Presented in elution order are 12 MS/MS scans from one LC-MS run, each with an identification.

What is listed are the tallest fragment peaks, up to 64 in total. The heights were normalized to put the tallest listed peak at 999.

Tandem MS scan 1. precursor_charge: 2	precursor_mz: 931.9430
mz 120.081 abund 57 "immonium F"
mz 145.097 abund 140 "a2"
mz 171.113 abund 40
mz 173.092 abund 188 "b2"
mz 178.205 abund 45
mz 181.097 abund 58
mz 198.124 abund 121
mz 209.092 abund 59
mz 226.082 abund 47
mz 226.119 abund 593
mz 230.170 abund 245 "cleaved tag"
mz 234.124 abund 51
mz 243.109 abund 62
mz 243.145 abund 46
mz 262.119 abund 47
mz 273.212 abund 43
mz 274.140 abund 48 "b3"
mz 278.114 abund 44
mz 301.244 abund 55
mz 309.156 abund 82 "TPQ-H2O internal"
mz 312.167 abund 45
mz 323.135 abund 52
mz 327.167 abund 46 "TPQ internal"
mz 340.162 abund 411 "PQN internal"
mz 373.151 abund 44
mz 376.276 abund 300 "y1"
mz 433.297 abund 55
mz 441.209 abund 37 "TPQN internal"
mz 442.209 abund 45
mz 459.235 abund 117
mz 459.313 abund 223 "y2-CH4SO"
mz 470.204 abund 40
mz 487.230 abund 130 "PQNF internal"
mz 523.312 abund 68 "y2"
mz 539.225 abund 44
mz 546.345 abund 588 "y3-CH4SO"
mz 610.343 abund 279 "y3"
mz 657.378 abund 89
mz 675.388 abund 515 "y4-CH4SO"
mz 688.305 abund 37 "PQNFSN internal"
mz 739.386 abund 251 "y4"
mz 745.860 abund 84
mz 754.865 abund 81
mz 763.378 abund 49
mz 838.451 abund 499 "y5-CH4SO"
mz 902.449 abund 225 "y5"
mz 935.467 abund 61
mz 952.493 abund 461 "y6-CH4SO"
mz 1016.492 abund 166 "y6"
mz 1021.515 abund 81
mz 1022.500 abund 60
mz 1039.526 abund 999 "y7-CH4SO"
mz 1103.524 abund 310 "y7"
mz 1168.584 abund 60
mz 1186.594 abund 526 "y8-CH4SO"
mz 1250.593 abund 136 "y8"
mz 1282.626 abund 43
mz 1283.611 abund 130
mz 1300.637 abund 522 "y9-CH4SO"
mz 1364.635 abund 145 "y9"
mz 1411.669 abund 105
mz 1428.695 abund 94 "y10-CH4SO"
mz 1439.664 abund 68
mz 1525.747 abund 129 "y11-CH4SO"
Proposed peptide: TATPQNFSNYESM[Oxidation]K[TMT6plex], probability 99%

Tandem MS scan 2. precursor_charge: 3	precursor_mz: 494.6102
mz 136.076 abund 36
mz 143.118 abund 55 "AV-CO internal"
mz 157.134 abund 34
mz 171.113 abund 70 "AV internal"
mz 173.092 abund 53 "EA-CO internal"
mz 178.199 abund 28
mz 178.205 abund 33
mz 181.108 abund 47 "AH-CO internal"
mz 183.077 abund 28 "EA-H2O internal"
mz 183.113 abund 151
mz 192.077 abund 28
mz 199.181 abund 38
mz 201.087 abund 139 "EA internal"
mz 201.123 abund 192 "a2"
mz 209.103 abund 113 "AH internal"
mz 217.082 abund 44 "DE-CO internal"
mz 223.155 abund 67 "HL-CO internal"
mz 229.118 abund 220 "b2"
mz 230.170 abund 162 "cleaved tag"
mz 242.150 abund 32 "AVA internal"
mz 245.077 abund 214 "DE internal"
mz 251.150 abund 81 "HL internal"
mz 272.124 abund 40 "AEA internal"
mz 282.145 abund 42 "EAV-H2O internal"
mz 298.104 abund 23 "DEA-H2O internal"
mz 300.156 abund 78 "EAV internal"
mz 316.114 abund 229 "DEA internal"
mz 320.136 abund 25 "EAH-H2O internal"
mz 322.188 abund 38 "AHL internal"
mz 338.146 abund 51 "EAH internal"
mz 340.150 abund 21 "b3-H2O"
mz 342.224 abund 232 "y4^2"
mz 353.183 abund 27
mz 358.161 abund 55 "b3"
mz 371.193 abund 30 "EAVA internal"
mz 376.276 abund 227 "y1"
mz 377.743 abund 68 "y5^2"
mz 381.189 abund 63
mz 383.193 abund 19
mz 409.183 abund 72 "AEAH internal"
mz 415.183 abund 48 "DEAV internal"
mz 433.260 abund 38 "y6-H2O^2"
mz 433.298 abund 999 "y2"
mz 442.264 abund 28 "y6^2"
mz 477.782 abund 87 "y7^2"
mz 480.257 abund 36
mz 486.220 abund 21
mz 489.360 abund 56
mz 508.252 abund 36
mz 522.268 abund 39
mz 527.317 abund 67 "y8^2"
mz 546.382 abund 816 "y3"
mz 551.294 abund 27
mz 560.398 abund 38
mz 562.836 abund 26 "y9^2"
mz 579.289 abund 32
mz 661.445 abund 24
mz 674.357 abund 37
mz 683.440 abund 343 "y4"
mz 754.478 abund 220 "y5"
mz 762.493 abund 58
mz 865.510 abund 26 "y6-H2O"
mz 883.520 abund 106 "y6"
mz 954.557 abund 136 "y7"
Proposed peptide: LDEAVAEAHLGK[TMT6plex], probability 99%

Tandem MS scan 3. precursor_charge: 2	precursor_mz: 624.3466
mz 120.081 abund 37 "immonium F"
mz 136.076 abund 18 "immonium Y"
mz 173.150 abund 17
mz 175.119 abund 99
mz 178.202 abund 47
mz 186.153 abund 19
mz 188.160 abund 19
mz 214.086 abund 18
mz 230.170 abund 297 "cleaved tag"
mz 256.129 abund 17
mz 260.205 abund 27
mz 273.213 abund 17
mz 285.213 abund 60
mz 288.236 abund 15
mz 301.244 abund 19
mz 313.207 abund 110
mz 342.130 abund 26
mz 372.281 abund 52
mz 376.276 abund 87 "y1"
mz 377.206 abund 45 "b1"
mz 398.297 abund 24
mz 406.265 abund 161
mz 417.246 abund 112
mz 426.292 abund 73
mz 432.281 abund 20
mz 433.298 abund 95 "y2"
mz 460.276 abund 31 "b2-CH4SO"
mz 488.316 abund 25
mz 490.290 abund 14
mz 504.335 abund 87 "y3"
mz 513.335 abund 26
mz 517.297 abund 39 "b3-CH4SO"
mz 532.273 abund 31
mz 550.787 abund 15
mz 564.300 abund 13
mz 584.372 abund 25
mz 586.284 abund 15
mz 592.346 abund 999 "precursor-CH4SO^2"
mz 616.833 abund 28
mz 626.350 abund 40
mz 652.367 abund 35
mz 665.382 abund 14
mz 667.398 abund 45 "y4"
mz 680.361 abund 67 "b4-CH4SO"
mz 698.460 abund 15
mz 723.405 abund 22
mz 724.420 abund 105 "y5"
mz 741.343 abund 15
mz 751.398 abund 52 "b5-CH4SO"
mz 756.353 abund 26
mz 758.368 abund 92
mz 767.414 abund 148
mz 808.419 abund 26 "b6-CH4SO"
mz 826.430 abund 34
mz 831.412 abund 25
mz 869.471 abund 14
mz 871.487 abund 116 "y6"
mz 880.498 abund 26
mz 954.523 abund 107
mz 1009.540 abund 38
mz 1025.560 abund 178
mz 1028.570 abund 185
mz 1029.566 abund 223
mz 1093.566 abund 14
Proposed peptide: [TMT6plex]-M[Oxidation]FGYAGK[TMT6plex], probability 90%

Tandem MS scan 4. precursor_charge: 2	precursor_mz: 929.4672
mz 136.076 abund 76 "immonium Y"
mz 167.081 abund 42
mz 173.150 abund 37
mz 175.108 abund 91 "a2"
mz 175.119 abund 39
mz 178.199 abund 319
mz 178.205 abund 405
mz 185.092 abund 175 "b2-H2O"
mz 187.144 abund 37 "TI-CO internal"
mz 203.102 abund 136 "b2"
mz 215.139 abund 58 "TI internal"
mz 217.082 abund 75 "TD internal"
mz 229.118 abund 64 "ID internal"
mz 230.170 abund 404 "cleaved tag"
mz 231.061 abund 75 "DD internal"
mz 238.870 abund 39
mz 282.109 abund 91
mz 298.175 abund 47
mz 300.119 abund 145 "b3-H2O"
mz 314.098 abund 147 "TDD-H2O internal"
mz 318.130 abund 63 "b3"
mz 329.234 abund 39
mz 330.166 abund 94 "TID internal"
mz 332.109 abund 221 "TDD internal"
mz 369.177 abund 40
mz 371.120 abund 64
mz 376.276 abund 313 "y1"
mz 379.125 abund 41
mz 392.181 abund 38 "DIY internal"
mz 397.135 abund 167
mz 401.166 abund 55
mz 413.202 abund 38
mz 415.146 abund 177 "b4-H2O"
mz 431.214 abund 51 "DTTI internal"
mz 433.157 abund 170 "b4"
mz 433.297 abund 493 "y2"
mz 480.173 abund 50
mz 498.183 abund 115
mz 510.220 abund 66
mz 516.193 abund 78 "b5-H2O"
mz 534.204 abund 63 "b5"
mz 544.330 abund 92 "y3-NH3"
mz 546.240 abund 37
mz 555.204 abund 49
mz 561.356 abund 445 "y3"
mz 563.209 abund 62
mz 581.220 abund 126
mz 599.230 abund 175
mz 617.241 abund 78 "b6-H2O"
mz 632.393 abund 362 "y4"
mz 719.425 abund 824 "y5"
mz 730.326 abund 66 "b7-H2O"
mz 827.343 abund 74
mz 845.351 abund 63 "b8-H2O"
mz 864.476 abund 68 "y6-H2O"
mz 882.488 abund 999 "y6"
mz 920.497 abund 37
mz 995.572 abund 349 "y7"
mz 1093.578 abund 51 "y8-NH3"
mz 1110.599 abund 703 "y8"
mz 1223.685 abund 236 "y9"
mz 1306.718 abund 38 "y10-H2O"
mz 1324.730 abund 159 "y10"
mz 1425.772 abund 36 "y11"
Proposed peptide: TTDDTTIDIYSAQGK[TMT6plex], probability 99%

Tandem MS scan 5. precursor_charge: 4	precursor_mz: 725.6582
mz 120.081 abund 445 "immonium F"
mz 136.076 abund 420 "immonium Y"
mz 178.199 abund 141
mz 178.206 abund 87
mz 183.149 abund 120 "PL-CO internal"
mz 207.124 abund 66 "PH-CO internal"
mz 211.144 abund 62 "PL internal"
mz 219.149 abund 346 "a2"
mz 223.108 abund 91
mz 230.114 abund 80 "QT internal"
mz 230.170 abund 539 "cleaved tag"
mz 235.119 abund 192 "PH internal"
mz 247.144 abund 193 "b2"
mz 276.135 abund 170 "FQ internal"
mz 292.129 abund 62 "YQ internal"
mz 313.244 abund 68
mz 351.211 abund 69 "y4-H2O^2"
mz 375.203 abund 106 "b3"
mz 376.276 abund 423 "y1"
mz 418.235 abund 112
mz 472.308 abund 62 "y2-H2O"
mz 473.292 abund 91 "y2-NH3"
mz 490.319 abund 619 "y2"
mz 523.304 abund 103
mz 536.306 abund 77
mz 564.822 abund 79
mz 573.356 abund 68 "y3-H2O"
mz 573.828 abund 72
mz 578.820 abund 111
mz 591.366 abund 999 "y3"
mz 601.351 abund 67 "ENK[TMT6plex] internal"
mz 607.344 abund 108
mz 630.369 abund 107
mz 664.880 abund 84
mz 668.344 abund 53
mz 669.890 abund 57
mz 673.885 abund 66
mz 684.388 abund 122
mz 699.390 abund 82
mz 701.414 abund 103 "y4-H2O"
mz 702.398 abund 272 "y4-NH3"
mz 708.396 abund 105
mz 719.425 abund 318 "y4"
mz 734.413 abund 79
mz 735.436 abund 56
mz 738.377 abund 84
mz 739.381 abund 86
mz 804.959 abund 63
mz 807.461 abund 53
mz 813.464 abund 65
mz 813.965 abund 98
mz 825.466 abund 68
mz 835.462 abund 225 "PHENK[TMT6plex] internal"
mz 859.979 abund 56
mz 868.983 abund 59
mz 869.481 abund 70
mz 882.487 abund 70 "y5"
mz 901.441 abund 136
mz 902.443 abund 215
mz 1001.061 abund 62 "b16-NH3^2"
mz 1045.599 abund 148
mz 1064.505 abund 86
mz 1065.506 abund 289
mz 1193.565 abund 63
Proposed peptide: VFQPLPHENK[TMT6plex]PLTLSSYQTNK[TMT6plex], probability 90%

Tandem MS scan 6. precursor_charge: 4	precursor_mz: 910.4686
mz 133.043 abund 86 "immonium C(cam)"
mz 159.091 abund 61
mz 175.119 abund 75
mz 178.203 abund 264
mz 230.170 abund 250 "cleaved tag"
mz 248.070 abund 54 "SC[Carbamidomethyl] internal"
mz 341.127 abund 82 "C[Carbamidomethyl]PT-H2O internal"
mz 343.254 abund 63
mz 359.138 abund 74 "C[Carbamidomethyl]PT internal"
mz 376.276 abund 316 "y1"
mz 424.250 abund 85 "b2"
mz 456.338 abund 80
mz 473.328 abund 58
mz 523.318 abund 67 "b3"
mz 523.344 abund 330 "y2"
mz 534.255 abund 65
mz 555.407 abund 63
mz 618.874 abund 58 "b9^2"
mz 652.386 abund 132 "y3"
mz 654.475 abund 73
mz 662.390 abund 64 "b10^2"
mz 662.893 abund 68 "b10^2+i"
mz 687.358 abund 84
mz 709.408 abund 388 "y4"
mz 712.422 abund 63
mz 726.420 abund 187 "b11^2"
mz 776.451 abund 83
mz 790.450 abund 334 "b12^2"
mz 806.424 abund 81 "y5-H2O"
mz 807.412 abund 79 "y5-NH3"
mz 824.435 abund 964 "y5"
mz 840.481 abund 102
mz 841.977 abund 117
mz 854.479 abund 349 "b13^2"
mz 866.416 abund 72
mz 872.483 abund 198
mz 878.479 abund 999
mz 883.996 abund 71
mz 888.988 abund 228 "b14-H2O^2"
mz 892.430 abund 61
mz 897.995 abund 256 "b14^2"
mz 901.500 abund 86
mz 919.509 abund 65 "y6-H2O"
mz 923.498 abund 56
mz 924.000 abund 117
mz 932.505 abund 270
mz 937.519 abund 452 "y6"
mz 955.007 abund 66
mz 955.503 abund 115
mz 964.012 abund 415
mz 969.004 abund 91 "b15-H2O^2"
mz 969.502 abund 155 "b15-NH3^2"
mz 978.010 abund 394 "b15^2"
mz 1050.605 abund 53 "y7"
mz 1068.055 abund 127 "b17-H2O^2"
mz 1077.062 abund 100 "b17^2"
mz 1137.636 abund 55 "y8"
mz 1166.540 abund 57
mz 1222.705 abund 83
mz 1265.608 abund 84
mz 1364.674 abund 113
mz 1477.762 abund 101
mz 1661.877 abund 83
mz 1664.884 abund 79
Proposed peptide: [TMT6plex]-GHVLFRPTVSQQQSC[Carbamidomethyl]PTC[Carbamidomethyl]STSLLN[Deamidated]GEFK[TMT6plex] as its M+1 isotope, probability 90%

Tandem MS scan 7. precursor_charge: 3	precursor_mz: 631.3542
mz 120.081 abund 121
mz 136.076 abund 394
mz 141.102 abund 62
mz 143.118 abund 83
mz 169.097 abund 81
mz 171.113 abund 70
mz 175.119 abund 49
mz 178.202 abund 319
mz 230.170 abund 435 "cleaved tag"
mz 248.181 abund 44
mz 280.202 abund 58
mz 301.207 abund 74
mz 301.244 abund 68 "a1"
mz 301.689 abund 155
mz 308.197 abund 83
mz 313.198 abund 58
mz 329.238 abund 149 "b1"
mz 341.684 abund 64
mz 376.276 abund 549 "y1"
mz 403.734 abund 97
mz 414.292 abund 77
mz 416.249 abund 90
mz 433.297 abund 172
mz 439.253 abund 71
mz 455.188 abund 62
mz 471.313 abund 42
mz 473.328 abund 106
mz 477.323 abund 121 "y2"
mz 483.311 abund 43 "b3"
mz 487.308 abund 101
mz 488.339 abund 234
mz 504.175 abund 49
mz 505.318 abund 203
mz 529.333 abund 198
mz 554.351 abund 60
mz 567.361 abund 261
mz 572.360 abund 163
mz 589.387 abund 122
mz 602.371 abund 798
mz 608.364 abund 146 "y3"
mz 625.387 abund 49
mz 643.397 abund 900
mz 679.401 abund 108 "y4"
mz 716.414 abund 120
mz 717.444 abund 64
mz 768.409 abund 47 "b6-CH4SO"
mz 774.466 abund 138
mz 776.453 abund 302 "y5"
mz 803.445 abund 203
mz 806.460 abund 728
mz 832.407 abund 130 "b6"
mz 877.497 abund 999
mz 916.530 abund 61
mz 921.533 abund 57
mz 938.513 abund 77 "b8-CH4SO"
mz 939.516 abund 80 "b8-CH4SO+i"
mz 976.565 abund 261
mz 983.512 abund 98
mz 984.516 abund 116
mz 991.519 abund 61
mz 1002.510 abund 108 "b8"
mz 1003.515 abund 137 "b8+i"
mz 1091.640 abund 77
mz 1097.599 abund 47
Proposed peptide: [TMT6plex]-VPGSM[Oxidation]DLGIPAMTK[TMT6plex] as its M+1 isotope, probability 98%

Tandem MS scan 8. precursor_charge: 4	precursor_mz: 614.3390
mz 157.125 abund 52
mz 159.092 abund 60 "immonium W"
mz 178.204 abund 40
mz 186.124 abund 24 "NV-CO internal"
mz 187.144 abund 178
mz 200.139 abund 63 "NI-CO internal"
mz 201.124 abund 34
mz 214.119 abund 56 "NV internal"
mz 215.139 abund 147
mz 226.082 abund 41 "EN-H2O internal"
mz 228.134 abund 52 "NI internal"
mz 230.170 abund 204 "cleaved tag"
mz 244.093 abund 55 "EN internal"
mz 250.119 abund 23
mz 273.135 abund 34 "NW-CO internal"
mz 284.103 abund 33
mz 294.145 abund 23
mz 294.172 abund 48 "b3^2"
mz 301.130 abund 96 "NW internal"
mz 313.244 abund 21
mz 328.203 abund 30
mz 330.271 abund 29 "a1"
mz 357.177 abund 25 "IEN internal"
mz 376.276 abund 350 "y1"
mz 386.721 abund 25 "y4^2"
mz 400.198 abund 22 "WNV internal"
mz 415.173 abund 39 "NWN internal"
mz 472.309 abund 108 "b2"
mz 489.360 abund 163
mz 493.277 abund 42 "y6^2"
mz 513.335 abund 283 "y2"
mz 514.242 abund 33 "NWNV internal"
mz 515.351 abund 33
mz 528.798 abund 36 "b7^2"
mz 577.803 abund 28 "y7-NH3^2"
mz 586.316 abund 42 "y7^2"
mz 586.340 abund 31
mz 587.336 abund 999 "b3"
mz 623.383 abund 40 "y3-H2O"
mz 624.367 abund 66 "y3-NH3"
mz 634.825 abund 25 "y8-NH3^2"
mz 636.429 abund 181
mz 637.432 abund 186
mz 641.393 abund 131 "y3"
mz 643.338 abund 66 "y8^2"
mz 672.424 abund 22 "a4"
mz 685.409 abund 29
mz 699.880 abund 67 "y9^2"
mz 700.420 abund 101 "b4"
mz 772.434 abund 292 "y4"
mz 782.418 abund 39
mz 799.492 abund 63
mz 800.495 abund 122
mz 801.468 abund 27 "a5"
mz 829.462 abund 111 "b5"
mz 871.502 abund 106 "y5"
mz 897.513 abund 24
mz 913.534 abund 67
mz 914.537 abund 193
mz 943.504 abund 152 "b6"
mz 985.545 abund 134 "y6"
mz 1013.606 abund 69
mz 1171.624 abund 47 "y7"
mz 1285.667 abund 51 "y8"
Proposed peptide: K[TMT6plex]NDIENILNWNVMQHK[TMT6plex], probability 95%

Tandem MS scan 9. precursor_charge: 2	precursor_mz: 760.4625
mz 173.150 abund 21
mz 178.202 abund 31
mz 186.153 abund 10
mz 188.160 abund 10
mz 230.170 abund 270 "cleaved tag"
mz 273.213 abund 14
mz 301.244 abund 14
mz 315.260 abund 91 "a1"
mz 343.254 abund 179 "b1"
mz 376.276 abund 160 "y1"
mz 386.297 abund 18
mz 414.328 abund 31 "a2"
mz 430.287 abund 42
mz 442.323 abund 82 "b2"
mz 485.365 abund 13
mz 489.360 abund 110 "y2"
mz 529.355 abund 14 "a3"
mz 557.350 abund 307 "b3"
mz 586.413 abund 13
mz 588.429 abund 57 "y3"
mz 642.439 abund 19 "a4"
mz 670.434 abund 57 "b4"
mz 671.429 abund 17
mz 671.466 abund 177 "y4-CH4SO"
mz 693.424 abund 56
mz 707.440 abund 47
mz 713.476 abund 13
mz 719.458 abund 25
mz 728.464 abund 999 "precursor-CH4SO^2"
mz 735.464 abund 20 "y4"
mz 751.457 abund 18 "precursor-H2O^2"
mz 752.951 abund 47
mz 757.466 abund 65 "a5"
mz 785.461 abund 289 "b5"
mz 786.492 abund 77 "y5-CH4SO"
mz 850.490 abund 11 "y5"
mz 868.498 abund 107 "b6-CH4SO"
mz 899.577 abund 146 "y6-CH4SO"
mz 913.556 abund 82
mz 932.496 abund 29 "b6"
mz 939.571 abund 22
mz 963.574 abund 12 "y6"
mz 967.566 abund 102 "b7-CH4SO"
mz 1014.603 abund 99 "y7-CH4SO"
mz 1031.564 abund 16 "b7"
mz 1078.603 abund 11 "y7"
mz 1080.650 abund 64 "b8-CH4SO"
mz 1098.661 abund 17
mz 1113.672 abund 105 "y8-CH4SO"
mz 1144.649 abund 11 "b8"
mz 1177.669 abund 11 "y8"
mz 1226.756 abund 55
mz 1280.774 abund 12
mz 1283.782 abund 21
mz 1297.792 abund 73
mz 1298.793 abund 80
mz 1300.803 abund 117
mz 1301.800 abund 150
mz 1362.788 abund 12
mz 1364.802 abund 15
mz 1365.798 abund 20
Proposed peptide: [TMT6plex]-LVDLDM[Oxidation]VLK[TMT6plex], probability 99%

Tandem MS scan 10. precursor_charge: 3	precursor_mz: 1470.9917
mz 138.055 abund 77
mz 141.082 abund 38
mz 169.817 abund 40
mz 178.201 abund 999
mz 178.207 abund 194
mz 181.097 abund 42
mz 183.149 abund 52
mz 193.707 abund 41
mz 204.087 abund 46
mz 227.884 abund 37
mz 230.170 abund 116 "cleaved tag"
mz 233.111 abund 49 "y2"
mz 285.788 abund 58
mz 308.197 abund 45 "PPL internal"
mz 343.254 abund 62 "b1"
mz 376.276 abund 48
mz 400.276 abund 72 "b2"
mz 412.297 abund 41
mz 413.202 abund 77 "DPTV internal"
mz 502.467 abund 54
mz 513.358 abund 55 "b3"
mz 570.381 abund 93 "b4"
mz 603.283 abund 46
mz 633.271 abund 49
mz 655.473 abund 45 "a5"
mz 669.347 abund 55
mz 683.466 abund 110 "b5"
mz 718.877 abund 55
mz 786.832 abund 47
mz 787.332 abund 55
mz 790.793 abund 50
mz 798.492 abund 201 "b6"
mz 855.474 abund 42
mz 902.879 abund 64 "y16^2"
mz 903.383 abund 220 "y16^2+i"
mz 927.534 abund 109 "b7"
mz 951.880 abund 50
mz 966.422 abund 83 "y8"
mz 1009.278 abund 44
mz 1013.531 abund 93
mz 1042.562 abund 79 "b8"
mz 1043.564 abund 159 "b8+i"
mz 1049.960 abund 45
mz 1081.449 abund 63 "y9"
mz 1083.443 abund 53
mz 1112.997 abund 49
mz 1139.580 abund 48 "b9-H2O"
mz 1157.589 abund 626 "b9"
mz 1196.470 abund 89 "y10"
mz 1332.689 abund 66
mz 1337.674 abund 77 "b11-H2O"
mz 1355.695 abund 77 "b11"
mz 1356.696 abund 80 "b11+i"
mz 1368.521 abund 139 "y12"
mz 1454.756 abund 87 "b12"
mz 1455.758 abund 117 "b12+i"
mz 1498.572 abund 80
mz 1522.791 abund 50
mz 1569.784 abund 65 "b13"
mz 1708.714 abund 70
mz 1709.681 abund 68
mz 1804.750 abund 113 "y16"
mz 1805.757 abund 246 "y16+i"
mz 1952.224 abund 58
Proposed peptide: [TMT6plex]-LGLGIDEDDPTVDDTSAAVTEEMPPLEGDDDTSRMEEVD as its M+3 isotope, probability 90%

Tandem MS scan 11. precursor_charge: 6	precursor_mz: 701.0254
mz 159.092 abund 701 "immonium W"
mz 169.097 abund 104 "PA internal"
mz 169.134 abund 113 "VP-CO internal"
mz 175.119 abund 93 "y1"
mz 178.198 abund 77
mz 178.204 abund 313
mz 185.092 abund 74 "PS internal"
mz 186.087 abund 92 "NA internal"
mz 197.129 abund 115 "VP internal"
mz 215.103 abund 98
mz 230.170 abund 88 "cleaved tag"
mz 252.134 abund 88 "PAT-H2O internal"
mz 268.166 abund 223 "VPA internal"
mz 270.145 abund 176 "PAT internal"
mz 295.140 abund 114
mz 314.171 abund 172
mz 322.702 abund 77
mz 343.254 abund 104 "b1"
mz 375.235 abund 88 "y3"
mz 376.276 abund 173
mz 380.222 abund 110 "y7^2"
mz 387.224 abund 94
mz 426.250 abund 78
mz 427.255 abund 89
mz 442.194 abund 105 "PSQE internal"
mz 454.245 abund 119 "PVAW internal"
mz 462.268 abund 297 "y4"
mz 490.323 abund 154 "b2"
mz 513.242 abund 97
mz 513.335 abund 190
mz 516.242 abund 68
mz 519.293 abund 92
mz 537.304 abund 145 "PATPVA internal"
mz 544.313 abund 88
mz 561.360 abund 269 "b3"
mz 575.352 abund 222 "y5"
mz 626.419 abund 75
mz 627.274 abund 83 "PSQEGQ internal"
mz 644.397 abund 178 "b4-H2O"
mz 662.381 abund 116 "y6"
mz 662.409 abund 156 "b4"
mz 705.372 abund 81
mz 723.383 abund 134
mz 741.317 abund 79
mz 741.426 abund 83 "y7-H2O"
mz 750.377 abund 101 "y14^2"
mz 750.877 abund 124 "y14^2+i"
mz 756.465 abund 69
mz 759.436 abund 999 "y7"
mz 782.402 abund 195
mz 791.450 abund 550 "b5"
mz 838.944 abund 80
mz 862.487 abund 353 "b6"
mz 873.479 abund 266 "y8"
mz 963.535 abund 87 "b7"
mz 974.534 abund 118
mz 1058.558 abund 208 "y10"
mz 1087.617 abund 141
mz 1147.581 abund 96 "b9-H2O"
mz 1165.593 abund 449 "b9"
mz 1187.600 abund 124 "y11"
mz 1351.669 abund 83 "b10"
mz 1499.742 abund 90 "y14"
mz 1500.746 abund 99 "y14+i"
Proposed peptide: [TMT6plex]-LFATEATSDWLNANNVPATPVAWPSQEGQNPSLSSIR as its M+3 isotope, probability 95%

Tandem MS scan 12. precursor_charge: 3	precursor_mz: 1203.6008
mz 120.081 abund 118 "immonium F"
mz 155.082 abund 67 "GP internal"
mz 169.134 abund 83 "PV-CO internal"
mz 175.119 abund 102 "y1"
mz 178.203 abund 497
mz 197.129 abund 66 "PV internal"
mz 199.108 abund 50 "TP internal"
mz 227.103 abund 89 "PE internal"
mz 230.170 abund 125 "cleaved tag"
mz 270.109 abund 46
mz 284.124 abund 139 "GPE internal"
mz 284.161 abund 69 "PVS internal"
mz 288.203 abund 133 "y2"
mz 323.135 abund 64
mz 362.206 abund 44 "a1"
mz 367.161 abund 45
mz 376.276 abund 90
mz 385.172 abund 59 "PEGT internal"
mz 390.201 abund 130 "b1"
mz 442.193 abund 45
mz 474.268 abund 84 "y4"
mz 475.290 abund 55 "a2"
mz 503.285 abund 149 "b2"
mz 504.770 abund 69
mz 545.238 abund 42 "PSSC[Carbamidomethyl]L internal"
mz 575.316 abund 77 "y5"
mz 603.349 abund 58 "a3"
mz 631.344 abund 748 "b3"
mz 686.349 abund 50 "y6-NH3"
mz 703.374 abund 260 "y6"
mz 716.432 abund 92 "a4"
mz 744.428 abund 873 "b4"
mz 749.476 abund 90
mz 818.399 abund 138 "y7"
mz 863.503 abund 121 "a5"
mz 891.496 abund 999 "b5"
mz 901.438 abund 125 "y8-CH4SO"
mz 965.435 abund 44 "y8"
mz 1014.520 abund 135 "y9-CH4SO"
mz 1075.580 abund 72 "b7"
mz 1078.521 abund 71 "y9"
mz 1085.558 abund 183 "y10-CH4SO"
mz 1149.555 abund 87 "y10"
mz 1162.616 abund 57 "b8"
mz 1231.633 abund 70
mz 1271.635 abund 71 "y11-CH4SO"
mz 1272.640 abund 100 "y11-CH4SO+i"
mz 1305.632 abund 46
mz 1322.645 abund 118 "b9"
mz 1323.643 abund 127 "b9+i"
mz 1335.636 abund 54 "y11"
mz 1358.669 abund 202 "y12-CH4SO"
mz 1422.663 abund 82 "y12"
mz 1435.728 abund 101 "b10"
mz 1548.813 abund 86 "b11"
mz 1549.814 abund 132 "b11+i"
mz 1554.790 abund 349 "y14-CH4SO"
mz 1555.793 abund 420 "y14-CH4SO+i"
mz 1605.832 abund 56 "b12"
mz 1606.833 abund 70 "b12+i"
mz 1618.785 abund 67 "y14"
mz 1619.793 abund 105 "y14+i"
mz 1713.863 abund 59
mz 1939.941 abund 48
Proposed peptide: [TMT6plex]-C[Carbamidomethyl]IQIFPSSC[Carbamidomethyl]LLGPEGTPVSWALM[Oxidation]DQTGEIR as its M+1 isotope, probability 99%

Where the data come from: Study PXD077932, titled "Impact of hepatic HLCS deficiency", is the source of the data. The sample was sourced from Mus musculus. Sample conditions: run type: fraction series; material: liver; genotype: Hlcs floxed; time: 24 h fasted; tmt mix: eGFP-injected control and iCre-injected Hlcs liver knockout; fraction: 10. The peptides result from digestion with trypsin. Spectra from Orbitrap Fusion Lumos, fragmentation method HCD.